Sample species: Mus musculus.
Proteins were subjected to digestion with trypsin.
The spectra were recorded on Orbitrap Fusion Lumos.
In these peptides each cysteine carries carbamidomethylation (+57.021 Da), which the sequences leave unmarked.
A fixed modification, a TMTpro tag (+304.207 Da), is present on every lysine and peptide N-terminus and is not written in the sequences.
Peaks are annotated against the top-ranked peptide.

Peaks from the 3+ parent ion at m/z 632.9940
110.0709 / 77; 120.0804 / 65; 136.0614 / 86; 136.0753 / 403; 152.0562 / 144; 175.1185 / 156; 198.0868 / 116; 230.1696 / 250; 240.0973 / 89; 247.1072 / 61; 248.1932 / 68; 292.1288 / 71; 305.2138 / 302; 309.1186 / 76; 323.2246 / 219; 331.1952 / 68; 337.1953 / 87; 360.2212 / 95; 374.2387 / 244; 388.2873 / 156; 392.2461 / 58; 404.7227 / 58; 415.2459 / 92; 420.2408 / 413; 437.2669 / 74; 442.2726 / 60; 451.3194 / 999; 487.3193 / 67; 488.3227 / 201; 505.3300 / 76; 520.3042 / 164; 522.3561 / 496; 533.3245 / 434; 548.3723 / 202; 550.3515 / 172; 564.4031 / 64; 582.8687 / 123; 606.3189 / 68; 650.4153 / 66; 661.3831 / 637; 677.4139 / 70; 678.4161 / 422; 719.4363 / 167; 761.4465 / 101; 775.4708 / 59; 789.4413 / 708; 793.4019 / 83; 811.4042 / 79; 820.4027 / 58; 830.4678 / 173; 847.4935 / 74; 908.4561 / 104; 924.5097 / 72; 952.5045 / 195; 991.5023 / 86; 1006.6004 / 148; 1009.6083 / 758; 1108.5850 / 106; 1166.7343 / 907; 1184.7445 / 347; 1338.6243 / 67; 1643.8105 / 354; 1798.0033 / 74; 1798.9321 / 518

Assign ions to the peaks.
451.32 = y1 +K; 522.36 = y2 +A; 650.42 = y3 +Q; 420.24 = b1 +D; 533.32 = b2 +L; 661.38 = b3 +Q; 789.44 = b4 +Q; 952.50 = b5 +Y; 719.44 = y4-H3PO4; 360.22 = y4-H3PO4++; 847.49 = y5-H3PO4; 392.25 = a1; 505.33 = a2; 761.45 = a4; 924.51 = a5; 136.08 = immonium Y; 305.21 = cleaved tag

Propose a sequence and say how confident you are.
DLQQYQS(+79.97)QAK
Probability: 0.99
Close rivals: none close

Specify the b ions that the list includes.
b1, b2, b3, b4 and b5.